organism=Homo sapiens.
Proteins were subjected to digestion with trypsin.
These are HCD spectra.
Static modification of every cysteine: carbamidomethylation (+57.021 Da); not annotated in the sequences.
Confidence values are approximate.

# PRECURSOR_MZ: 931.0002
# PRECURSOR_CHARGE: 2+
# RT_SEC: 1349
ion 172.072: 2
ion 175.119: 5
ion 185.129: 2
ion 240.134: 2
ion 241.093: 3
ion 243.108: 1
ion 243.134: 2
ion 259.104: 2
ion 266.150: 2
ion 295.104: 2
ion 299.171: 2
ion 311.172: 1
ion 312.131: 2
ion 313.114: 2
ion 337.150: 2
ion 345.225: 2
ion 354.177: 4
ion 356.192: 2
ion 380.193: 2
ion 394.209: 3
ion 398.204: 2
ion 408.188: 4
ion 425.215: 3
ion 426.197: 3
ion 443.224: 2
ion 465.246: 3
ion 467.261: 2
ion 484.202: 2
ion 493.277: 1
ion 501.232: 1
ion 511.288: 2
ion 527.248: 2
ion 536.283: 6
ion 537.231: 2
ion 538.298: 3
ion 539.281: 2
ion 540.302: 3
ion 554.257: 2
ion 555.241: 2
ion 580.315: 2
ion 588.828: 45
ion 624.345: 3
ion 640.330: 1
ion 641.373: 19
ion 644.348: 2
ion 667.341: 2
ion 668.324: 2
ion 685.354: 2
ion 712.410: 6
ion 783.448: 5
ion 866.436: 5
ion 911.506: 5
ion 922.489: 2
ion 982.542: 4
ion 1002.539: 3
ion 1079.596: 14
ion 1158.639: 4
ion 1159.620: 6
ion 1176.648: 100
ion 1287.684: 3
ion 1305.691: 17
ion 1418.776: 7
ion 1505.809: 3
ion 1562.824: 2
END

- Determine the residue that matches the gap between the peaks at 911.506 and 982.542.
  It works out to 71.036, which fits alanine (A) (residue mass 71.037).

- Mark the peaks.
  int NG (172.072); y1 (175.119); b2 (185.129); int AAP (240.134); int NGS-H2O (241.093); int ANG (243.108); int LE (243.134); int NGS (259.104); int PPA (266.150); b3 (299.171); b4 (356.192); int PPAQ (394.209); b5-H2O (425.215); b5-NH3 (426.197); b5 (443.224); int PPAQA (465.246); int PGPSK (467.261); int PPAQAA (536.283); b6-H2O (538.298); b6-NH3 (539.281); y11++ (540.302); y12-NH3++ (580.315); y12++ (588.828); y6-NH3 (624.345); y6 (641.373); y13-H2O++ (644.348); b7-H2O (667.341); b7-NH3 (668.324); b7 (685.354); y7 (712.410); y8 (783.448); y9 (911.506); precursor-NH3++ (922.489); y10 (982.542); y11 (1079.596); y12-H2O (1158.639); y12-NH3 (1159.620); y12 (1176.648); y13-H2O (1287.684); y13 (1305.691); y14 (1418.776); y15 (1505.809); y16 (1562.824)

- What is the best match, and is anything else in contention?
  LANGSLEPPAQAAPGPSKR [99%]

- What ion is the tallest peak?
  The identity of the m/z 1176.648 peak is y12: the last 12 residues (PPAQAAPGPSKR), charge 1+.